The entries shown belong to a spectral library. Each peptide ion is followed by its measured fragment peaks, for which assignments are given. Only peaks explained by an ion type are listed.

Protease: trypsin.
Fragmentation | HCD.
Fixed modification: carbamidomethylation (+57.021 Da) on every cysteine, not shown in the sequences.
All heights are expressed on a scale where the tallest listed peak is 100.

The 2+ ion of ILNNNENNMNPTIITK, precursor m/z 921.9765
199.1812 48 a2
201.0992 7 int NN-CO
215.1397 7 int TI
227.1762 32 b2
228.1351 9 int LN
229.0937 28 int NN
230.1505 11 y2-H2O
248.1608 74 y2
294.1825 8 int PTI-H2O
312.1924 11 int PTI
341.2214 14 b3
342.1778 5 int LNN
343.1379 9 int NNN
358.1379 5 int NNE
361.2452 100 y3
425.2778 11 int PTII
438.2346 5 b4-NH3
455.2658 5 b4
472.1807 8 int NNNE
474.3307 19 y4
526.3243 6 int PTIIT
552.2786 9 b5-NH3
569.3104 5 b5
575.3813 9 y5
654.4234 5 y6-H2O
672.4310 98 y6
681.3244 7 b6-NH3
698.3436 8 b6
786.4751 40 y7
795.3666 4 b7-NH3
909.4051 7 b8-NH3
917.5170 23 y8
1031.5566 19 y9
1040.4498 7 b9-NH3
1057.4802 5 b9
1128.5731 5 y10-NH3
1129.5767 5 y10-NH3 M+1
1145.6006 35 y10
1154.4886 7 b10-NH3
1171.5214 7 b10
1256.6238 7 y11-H2O
1274.6495 21 y11
1371.6586 7 y12-NH3
1388.6964 16 y12
1485.7123 5 y13-NH3
1486.7081 5 y13-NH3 M+1
1502.7206 10 y13
1599.7391 5 y14-NH3
1616.7782 11 y14
Chance of being right: 0.99

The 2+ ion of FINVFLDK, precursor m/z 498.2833
120.0810 100 immonium F
129.1024 13 y1-H2O
130.0865 6 y1-NH3
147.1131 14 y1
186.1241 10 int NV-CO
214.1188 11 int NV
228.1344 4 int IN
233.1653 57 a2
247.1447 2 int VF
261.1602 9 b2
262.1399 9 y2
327.2033 3 int INV
361.1870 15 int NVF
375.2261 10 y3
376.1885 4 int FLD
446.2788 1 a4
474.2679 2 b4
522.2911 18 y4
621.3677 6 y5
718.3812 4 y6-NH3
735.4060 29 y6
848.4894 5 y7
Chance of being right: 0.99

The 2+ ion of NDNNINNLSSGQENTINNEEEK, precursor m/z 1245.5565
229.0926 17 int NN
230.0778 22 b2
258.1475 16 y2-H2O
344.1225 19 b3
441.1393 23 b4-NH3
458.1646 54 b4
534.2457 18 y4
543.2563 17 a5
554.2216 20 b5-NH3
571.2507 38 b5
648.2861 39 y5
745.3051 23 y6-NH3
762.3257 100 y6
782.3121 21 b7-NH3
799.3386 18 b7
875.4103 28 y7
895.4023 26 b8-NH3
912.4227 18 b8
976.4681 17 y8
1090.5085 31 y9
1219.5447 20 y10
1220.5536 23 y10 M+1
1387.5876 15 y12-NH3
1404.6221 40 y12
1491.6572 52 y13
1578.6852 97 y14
1691.7954 17 y15
1692.7949 27 y15 M+1
1902.8186 22 y17-NH3
1919.8530 36 y17
Chance of being right: 0.99